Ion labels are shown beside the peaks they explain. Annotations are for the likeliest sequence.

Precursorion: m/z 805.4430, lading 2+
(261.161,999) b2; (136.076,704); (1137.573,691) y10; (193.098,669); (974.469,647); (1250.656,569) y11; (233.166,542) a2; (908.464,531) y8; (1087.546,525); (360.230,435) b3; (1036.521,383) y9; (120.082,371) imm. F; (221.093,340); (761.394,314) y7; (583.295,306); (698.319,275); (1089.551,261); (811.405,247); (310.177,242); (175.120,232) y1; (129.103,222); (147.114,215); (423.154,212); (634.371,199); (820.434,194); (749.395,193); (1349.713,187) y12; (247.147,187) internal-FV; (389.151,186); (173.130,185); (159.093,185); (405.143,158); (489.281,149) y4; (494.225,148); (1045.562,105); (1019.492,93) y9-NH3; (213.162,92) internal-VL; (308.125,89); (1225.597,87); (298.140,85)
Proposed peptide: IFVLTQFNSASLNR (prob. 99%)
Modifications: none
Formula: C73H116N20O21
Precursor mass error: +5.6 ppm
Bond coverage: 8 of 13
Order not shown by the fragments: I1-F2, N8-A10, S11-N13

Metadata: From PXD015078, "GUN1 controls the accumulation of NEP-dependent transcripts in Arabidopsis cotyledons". Origin (species): Arabidopsis thaliana. Cleavage enzyme: trypsin. Tandem mass spectra were obtained on Q Exactive.